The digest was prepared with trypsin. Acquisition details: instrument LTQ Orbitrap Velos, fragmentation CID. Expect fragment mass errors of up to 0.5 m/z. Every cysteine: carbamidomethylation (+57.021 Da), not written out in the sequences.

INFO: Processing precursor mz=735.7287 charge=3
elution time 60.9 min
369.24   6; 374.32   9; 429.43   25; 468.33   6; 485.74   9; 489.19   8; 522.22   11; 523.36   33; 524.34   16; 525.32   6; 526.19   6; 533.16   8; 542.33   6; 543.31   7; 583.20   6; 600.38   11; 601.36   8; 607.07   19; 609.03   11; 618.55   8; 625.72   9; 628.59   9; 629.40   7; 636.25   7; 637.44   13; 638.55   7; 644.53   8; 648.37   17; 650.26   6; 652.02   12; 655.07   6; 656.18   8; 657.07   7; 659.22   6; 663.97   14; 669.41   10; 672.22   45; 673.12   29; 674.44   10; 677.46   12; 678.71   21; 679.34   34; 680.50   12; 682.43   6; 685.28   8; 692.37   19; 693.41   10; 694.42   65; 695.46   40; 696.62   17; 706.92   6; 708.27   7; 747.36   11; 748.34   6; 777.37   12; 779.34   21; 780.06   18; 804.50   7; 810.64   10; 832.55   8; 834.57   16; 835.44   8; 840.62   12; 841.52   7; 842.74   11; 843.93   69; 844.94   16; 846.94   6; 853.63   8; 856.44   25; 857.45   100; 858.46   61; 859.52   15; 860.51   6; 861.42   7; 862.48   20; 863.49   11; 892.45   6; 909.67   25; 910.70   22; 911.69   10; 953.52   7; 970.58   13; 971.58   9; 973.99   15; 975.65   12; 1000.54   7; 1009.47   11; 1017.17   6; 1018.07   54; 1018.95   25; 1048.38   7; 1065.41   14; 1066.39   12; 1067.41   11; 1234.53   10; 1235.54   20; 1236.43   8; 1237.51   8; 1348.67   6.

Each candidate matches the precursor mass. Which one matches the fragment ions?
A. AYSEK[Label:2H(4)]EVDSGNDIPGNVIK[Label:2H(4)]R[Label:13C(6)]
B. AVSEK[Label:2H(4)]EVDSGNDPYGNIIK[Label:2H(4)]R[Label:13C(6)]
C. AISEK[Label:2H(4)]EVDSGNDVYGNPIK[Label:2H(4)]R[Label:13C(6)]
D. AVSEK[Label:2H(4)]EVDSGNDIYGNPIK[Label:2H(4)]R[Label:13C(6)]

D, sequence AVSEK[Label:2H(4)]EVDSGNDIYGNPIK[Label:2H(4)]R[Label:13C(6)]. b and y ions with a match: 8 for A, 18 for B, 11 for C and 25 for D.

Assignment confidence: 99%
Fragment annotation: 523.36 [y4], 637.44 [y5], 694.42 [y6], 857.45 [y7], 429.43 [y7++], 970.58 [y8], 485.74 [y8++], 543.31 [y9++], 600.38 [y10++], 672.22 [y12++], 779.34 [y14++], 843.93 [y15++], 1018.07 [y18++], 679.34 [y18+++], 648.37 [b6], 747.36 [b7], 374.32 [b7++], 862.48 [b8], 1235.54 [b12], 1348.67 [b13], 953.52 [y8-NH3], 369.24 [b4-H2O], 748.34 [b7 iso1], 858.46 [y7 iso1], 863.49 [b8 iso1], 971.58 [y8 iso1], 1236.43 [b12 iso1]